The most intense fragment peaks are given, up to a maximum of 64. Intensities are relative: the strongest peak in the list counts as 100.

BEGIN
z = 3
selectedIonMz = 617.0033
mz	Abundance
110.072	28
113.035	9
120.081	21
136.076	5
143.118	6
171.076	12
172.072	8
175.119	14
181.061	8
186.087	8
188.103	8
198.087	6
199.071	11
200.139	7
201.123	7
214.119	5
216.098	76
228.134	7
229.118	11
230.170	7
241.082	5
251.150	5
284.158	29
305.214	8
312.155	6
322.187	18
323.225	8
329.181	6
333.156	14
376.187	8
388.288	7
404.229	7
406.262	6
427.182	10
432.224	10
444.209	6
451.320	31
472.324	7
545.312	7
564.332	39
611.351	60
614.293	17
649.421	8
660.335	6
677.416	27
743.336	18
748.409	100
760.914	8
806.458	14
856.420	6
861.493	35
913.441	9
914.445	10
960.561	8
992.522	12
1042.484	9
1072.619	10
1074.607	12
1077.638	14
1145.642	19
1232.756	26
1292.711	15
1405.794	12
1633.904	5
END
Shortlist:
  TNLDLFANVIHC(+57.02)K(+304.21)	confident, 99%
Explained intensity: 60%
Backbone bonds with an ion: 11 of 12
Species: Python bivittatus
Peak labels: 110.072 -> imm(H) | 120.081 -> imm(F) | 186.087 -> internal-AN | 188.103 -> a2+ | 198.087 -> b2-H2O+ | 199.071 -> b2-NH3+ | 200.139 -> internal-NL-CO | 201.123 -> internal-LD-CO | 214.119 -> internal-NV | 216.098 -> b2+ | 228.134 -> internal-NL | 229.118 -> internal-LD | 251.150 -> internal-IH | 305.214 -> intact tag | 312.155 -> b3-NH3+ | 329.181 -> b3+ | 333.156 -> internal-FAN | 376.187 -> internal-DLF | 427.182 -> b4-NH3+ | 432.224 -> internal-FANV | 444.209 -> b4+ | 451.320 -> y1+ | 611.351 -> y2+ | 748.409 -> y3+ | 760.914 -> y10++ | 861.493 -> y4+ | 960.561 -> y5+ | 1074.607 -> y6+ | 1145.642 -> y7+ | 1292.711 -> y8+ | 1405.794 -> y9+ | 1633.904 -> y11+

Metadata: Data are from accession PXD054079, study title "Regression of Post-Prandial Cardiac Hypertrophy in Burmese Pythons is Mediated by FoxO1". In terms of species, the sample is from Python bivittatus. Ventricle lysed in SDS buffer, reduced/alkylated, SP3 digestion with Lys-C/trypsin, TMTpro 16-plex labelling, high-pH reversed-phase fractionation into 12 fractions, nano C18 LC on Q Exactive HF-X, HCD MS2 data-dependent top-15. Experimental condition: material: heart ventricle tissue; mixed: pooled feeding timepoints (TMT multiplex). Protease used: trypsin. Run on Q Exactive HF-X. Fragments with a clear isotope pattern were recalculated as singly charged ions.